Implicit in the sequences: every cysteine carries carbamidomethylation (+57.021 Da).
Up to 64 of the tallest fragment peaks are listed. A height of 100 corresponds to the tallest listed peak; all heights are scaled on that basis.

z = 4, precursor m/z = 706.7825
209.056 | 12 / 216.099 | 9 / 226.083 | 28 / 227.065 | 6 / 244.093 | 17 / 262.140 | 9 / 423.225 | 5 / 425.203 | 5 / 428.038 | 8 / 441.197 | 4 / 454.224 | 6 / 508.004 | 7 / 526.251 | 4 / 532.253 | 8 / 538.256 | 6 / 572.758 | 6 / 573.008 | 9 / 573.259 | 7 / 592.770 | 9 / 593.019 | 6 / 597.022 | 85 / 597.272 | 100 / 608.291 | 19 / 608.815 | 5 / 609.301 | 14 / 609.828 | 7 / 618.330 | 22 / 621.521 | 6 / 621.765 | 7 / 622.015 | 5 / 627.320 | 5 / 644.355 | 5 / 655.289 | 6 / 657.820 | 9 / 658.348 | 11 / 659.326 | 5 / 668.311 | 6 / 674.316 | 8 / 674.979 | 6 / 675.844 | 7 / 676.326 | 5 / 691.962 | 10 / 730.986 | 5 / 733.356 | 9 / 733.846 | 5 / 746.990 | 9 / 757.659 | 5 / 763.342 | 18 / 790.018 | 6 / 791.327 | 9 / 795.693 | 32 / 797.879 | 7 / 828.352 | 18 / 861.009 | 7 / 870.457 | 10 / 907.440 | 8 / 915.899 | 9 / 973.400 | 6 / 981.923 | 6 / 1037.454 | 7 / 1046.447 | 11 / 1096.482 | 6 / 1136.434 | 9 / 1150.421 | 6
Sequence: ENPPVEDS(+79.97)S(+79.97)DEDDKRNQGNLYDK (90%)
PTMs: phosphorylation on S8 and phosphorylation on S9; Formula: C108H168N32O53P2; Calculated mass: 2823.0910 Da; Explained intensity: 19%; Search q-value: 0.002; Organism: Homo sapiens; Precursor neutral mass: 2823.101 Da; Residues whose order the peaks leave open: E1-N2, P3-D10, K14-L20, D22-K23
Fragment annotation:
216.099 → a2
226.083 → b2-H2O
227.065 → b2-NH3
244.093 → b2
262.140 → y2
425.203 → y3
532.253 → y13+++
618.330 → y10++
675.844 → y11++
733.356 → y12++
797.879 → y13++
861.009 → y21+++
973.400 → y16-H3PO4++

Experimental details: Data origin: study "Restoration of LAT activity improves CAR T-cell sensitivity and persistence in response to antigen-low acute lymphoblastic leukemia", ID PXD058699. The sample under study is from Homo sapiens. The sample: strain: Jurkat (CD22BBz CAR clone) co-incubated with NALM6; material: cells; time: 15 min co-incubation; extract: phosphopeptides (TiO2 and Fe-NTA enrichment); fraction: high pH fraction 6. The digestion used trypsin. Fragmentation: HCD; instrument: Q Exactive HF-X.